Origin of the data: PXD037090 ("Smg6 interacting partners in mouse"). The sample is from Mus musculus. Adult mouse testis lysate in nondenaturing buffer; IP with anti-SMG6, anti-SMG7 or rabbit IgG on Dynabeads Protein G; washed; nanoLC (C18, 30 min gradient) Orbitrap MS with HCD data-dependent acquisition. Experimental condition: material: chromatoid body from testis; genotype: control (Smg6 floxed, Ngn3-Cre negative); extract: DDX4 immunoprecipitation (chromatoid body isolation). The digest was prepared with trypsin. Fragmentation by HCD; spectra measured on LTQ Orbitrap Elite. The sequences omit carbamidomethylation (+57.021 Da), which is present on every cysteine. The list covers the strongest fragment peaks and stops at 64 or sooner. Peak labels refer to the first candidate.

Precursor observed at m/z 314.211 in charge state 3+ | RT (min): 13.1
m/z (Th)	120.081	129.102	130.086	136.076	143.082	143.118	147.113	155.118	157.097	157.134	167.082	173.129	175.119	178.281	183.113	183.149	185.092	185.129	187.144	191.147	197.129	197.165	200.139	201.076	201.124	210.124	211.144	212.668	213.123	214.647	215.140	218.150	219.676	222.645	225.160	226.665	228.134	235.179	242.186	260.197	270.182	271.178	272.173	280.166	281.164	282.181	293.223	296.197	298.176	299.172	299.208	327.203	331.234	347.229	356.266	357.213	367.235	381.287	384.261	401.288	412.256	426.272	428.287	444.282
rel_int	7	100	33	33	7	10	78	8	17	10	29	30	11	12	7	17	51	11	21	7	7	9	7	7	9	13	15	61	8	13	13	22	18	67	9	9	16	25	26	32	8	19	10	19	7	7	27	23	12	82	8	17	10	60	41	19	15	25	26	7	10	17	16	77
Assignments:
147.113 y1
260.197 y2
347.229 y3
444.282 y4
222.645 y4 2+
242.186 b2
384.261 b4
129.102 y1-H2O
130.086 y1-NH3
426.272 y4-H2O
270.182 y5-H2O 2+
225.160 b2-NH3
296.197 b3-NH3
367.235 b4-NH3
356.266 a4
271.178 internal KAA
280.166 internal IPS-H2O
282.181 internal AIP
298.176 internal IPS
Potential peptides:
* IKAAIPSIK	0.99
Modifications: none
Chemical formula: C44H81N11O11
Cleavages seen: 6 of 8
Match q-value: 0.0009